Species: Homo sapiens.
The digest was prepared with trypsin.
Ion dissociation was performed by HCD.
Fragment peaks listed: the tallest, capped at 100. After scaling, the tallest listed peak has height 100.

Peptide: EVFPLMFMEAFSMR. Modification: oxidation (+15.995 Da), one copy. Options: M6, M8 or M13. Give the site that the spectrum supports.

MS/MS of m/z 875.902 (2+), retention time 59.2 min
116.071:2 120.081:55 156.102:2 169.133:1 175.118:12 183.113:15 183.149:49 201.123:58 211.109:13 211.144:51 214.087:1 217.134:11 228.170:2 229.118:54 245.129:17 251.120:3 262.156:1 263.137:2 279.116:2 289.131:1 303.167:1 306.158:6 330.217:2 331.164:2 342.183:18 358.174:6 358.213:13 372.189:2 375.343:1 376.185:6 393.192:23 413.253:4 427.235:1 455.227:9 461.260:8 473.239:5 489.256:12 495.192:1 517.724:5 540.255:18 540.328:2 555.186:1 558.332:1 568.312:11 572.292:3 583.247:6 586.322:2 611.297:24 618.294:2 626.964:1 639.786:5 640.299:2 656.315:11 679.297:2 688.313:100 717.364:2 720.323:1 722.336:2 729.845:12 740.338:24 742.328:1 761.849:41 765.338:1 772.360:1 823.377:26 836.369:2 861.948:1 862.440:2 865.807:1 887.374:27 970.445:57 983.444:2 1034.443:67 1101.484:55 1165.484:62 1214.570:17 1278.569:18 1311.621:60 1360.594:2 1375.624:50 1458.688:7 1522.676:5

Modified at M8: EVFPLMFM[Oxidation]EAFSMR. The ions y8++ at 517.724, y7+ at 887.374 and y8+ at 1034.443 fit M8 and not M6. Agreement with y3+ at 393.192, y5+ at 611.297 and y6+ at 740.338 is found for M8 but not for M13.

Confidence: 99%
Identified fragments: 175.12 y1+, 306.16 y2+, 393.19 y3+, 540.26 y4+, 611.30 y5+, 740.34 y6+, 887.37 y7+, 1034.44 y8+, 517.72 y8++, 1165.48 y9+, 583.25 y9++, 1278.57 y10+, 639.79 y10++, 1375.62 y11+, 688.31 y11++, 1522.68 y12+, 761.85 y12++, 229.12 b2+, 376.19 b3+, 473.24 b4+, 586.32 b5+, 717.36 b6+, 289.13 y2-NH3+, 722.34 y6-H2O+, 823.38 y7-CH4SO+, 970.45 y8-CH4SO+, 1101.48 y9-CH4SO+, 1214.57 y10-CH4SO+, 1311.62 y11-CH4SO+, 656.32 y11-CH4SO++, 1458.69 y12-CH4SO+, 729.85 y12-CH4SO++, 211.11 b2-H2O+, 358.17 b3-H2O+, 455.23 b4-H2O+, 568.31 b5-H2O+, 201.12 a2+, 558.33 a5+, 183.15 PL-CO internal, 211.14 PL internal, 217.13 FP-CO internal, 245.13 FP internal, 251.12 MF-CO internal, 279.12 MF internal, 342.18 PLM internal, 358.21 FPL internal, 489.26 FPLM internal, 495.19 FM[Oxidation]EA internal, 120.08 imm. F